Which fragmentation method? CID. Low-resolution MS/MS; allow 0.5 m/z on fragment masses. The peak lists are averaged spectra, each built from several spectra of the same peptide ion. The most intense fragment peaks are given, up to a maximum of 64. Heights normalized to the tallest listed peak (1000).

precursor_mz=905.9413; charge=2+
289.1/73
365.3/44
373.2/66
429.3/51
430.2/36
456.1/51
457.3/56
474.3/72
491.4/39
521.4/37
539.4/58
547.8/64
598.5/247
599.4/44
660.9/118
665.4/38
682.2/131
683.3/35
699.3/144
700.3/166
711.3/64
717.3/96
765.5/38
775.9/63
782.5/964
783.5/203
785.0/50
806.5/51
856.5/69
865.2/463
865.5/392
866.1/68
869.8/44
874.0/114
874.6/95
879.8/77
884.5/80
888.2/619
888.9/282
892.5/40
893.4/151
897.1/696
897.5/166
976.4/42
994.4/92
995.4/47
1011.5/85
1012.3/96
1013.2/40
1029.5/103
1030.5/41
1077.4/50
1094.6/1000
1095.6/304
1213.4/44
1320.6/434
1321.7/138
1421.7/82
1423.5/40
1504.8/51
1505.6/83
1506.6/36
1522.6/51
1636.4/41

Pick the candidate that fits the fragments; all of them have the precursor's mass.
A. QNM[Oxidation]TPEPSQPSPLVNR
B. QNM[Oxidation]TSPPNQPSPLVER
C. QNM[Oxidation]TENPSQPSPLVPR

Answer A: QNM[Oxidation]TPEPSQPSPLVNR. b and y ions matched to peaks: 18 for A, 8 for B and 11 for C.

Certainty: 99%
Ions assigned: y(2) 289.1 | b(3)-NH3 373.2 | b(4)-NH3 474.3 | y(10)²⁺ 547.8 | y(5) 598.5 | y(5)+i 599.4 | y(12)²⁺ 660.9 | b(6)-H2O 699.3 | b(6)-NH3 700.3 | y(13)²⁺ 711.3 | b(6) 717.3 | y(7)-NH3 765.5 | y(14)-H2O²⁺ 775.9 | y(7) 782.5 | y(7)+i 783.5 | y(14)²⁺ 785.0 | b(8)-NH3 884.5 | y(8)-H2O 892.5 | precursor-H2O²⁺ 897.1 | b(9)-H2O 1011.5 | b(9) 1029.5 | b(9)+i 1030.5 | y(10) 1094.6 | y(10)+i 1095.6 | b(11) 1213.4 | y(12) 1320.6 | y(12)+i 1321.7 | y(13) 1421.7 | b(14)-H2O 1504.8 | b(14) 1522.6